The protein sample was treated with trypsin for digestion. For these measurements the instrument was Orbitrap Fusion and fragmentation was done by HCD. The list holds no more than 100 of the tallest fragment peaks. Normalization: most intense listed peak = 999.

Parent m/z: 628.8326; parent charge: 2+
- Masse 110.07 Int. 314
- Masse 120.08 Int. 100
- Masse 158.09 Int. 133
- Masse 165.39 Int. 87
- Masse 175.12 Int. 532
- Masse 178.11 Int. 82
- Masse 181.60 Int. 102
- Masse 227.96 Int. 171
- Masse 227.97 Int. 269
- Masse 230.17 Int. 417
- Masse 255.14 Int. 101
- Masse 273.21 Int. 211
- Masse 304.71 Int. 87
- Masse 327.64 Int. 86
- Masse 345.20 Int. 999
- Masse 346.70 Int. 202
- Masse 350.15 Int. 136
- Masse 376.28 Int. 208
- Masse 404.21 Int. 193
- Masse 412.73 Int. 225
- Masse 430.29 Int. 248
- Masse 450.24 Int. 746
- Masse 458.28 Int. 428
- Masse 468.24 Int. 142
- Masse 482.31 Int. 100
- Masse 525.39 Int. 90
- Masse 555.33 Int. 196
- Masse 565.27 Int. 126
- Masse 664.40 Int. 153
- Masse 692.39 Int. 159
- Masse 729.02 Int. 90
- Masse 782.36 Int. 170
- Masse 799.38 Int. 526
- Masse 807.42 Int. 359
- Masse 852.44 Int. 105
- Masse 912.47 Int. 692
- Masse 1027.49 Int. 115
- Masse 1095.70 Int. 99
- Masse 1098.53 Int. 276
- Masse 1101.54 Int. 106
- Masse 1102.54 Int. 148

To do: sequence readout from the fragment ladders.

With a charge of 2+, the precursor at m/z 628.8326 amounts to 1255.651 Da as a neutral molecule.

For the y series, read from the C-terminus and start from water plus a proton (19.018):
y1 175.12: +156.10 = R
y3 450.24: +275.12 = a gap, perhaps F + Q
y4 565.27: +115.03 = D
y6 799.38: +234.11 = a gap, perhaps A + Y, or F + S, or H + P
y7 912.47: +113.09 = L/I
From the last y ion to the intact peptide (MH+): 344.19 = D with the terminal +229.16

The b-ion series, read from the N-terminus, with a start of 1.007 (one proton):
b1 345.20: +344.19 = D with the terminal +229.16
b2 458.28: +113.08 = L/I
b3 555.33: +97.05 = P
b4 692.39: +137.06 = H
b5 807.42: +115.03 = D
Subtracting water and the last b ion from MH+: 431.23 = a gap, left open

What the steps support is (tmt)-DLPHD{275.12}R; they leave the rest open. L stands for leucine or isoleucine, which have the same mass.

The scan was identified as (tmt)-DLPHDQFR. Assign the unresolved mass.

275.12 Da is QF, whose residues add up to 275.127.
The peptide's calculated mass is 1255.651 Da.

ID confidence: 99%
Fragment ions: 175.12 [y(1)+] | 450.24 [y(3)+] | 565.27 [y(4)+] | 799.38 [y(6)+] | 912.47 [y(7)+] | 345.20 [b(1)+] | 458.28 [b(2)+] | 555.33 [b(3)+] | 692.39 [b(4)+] | 346.70 [b(4)++] | 807.42 [b(5)+] | 404.21 [b(5)++] | 468.24 [b(6)++] | 158.09 [y(1)-NH3+] | 782.36 [y(6)-NH3+] | 430.29 [a(2)+] | 664.40 [a(4)+] | 350.15 [internal PHD] | 110.07 [H immonium] | 120.08 [F immonium] | 230.17 [intact tag]